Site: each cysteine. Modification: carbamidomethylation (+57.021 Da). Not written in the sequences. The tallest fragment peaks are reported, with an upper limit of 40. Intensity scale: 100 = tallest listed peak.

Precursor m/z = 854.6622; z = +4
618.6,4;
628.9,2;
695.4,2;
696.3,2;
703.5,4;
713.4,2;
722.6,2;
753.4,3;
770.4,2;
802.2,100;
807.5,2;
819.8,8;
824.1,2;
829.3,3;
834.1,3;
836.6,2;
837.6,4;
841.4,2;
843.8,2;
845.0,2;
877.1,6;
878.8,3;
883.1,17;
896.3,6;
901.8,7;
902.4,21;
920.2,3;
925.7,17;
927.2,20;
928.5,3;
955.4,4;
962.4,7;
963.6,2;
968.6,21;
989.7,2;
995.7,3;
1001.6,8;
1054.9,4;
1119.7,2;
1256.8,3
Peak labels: {"927.2": "y(20)^2", "955.4": "y(21)^2 +G", "883.1": "y(29)^3", "925.7": "y(31)^3 +AG", "968.6": "y(33)^3 +GA", "1001.6": "y(34)^3 +V", "713.4": "b(9)", "770.4": "b(10) +G", "989.7": "b(23)^2", "696.3": "b(9)-17"}
Peptide: GNDGAVGAAGPP[Oxidation]GP[Oxidation]TGPTGPP[Oxidation]GFP[Oxidation]GAVGAKGEAGPQGAR
Certainty: 10%
Runners-up: GNDGAVGAAGP[Oxidation]P[Oxidation]GPTGPTGPP[Oxidation]GFP[Oxidation]GAVGAKGEAGPQGAR (10%); GNDGAVGAAGPP[Oxidation]GPTGP[Oxidation]TGPP[Oxidation]GFP[Oxidation]GAVGAKGEAGPQGAR (10%); something unlisted (70%)
Positional isomers that this scan does not fully resolve.

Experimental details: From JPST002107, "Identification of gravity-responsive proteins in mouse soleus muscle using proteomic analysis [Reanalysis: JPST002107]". The sample under study is from Mus musculus. The protein sample was treated with trypsin for digestion. Source instrument: LTQ Orbitrap Elite. Low-resolution MS/MS; allow 0.5 m/z on fragment masses.